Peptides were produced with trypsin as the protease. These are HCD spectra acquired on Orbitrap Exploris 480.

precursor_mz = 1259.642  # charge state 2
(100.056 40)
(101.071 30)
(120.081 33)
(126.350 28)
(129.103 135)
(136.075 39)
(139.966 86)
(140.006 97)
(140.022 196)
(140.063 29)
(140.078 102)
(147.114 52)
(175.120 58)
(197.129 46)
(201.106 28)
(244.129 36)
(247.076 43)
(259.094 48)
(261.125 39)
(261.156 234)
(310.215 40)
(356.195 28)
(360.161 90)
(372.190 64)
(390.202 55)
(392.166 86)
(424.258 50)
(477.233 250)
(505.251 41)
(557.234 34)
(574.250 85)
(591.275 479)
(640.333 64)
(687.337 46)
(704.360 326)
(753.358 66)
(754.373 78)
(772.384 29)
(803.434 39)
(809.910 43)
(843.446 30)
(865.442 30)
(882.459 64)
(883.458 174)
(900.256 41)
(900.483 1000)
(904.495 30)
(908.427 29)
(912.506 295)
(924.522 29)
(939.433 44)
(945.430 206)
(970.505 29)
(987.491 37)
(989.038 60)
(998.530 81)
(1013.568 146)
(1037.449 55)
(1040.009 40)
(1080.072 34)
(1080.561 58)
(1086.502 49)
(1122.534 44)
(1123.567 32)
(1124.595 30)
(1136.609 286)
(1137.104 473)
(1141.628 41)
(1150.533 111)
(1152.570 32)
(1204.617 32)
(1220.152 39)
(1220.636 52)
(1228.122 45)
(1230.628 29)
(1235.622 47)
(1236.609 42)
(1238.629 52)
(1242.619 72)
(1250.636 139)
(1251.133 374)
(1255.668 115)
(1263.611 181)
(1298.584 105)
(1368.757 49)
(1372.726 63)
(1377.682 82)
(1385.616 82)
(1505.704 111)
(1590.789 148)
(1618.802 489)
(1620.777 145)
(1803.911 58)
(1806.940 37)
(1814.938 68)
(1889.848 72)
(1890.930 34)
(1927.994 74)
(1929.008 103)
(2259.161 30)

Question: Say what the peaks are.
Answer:
Imm-Q	101.071
y1-H2O	129.103
Imm-Y	136.075
y1	147.114
int(PV)	197.129
y2-NH3	244.129
b2	247.076
y2	261.156
int(LPV)	310.215
int(INQ)	356.195
b3	360.161
y3-H2O	372.190
y3	390.202
int(PVIN)	424.258
y4	477.233
y5-NH3	574.250
y5	591.275
int(PVINSE)	640.333
y6-NH3	687.337
y6	704.360
b13^2	753.358
y7	803.434
b14^2	809.910
y8-NH3	883.458
y8	900.483
y16^2	912.506
y18^2	998.530
y9	1013.568
b9	1037.449
y19^2	1080.072
a10	1122.534
y10-NH3	1124.595
y20^2	1136.609
y20^2 13C	1137.104
y10	1141.628
b10	1150.533
a11	1235.622
y11-NH3	1238.629
precursor-H2O^2	1250.636
precursor-NH3^2	1251.133
y11	1255.668
b11	1263.611
y12	1368.757
b13	1505.704
b14	1618.802
b16	1814.938
b17	1927.994
b17 13C	1929.008

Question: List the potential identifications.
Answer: MDLYGDGREIINQLPVINSENK
Assignment confidence: 99%

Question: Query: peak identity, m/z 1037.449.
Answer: The signal at m/z 1037.449 corresponds to b9, namely the first 9 residues (MDLYGDGRE), charge 1+.

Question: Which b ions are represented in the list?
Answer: b2, b3, b9, b10, b11, b13, b14, b16 and b17.

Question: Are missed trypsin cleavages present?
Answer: Total missed: 1 (after R8).

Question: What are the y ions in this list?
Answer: y1, y2, y3, y4, y5, y6, y7, y8, y9, y10, y11, y12, y16, y18, y19 and y20.